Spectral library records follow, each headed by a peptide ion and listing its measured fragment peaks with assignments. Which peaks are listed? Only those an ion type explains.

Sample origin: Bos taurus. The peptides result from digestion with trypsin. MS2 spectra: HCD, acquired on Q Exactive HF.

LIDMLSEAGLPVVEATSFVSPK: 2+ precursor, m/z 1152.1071
199.180 ... 7 <a2>
244.166 ... 9 <y2>
247.075 ... 7 <DM internal>
331.197 ... 12 <y3>
342.202 ... 34 <b3>
360.158 ... 19 <IDM internal>
425.239 ... 7 <PVVE internal>
445.250 ... 8 <a4>
473.242 ... 20 <b4>
496.278 ... 6 <PVVEA internal>
664.366 ... 9 <y6>
765.415 ... 8 <y7>
965.488 ... 11 <y9>
1064.564 ... 10 <y10>
1260.681 ... 100 <y12>
1373.770 ... 8 <y13>
1430.789 ... 34 <y14>
1501.827 ... 19 <y15>
1630.866 ... 9 <y16>
1717.916 ... 20 <y17>
P(correct): 99%

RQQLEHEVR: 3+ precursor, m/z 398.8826
110.071 ... 100 <imm(H)>
158.092 ... 10 <y1-NH3>
175.119 ... 47 <y1>
207.116 ... 16 <b3++>
249.099 ... 7 <EH-H2O internal>
267.108 ... 14 <EH internal>
270.648 ... 66 <y4++>
274.188 ... 60 <y2>
285.166 ... 31 <b2>
326.164 ... 13 <y5-H2O++>
385.227 ... 19 <a3>
392.879 ... 19 <p-H2O+++>
393.208 ... 25 <p-NH3+++>
396.201 ... 10 <b3-NH3>
403.229 ... 62 <y3>
413.224 ... 88 <b3>
498.313 ... 30 <a4>
523.258 ... 9 <y4-NH3>
526.308 ... 37 <b4>
540.287 ... 83 <y4>
627.355 ... 24 <a5>
638.318 ... 12 <b5-NH3>
655.348 ... 56 <b5>
669.327 ... 35 <y5>
P(correct): 99%